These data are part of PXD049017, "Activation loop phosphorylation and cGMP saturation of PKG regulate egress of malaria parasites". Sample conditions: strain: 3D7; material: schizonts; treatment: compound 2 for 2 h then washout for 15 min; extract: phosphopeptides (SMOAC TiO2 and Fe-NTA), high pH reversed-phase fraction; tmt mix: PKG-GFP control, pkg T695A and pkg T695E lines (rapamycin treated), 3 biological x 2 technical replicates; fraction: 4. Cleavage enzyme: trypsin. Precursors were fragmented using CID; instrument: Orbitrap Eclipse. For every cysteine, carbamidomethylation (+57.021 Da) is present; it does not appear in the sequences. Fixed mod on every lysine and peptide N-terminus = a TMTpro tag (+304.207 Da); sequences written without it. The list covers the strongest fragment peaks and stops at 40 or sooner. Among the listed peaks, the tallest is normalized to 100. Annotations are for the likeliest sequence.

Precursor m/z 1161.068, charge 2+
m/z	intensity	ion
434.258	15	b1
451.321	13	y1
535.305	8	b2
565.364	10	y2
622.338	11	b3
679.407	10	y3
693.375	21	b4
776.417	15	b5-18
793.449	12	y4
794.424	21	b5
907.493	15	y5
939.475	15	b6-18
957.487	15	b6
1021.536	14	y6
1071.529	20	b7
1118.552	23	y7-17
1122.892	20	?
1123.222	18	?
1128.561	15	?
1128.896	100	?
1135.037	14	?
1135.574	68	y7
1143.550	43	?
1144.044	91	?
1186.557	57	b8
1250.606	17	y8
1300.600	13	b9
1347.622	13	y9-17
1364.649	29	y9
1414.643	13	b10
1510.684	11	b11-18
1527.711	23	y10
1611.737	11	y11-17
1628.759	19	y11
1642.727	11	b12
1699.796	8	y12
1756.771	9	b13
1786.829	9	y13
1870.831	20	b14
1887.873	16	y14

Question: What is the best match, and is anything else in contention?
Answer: ETSATYNDNNNNNNK (prob. 0.99)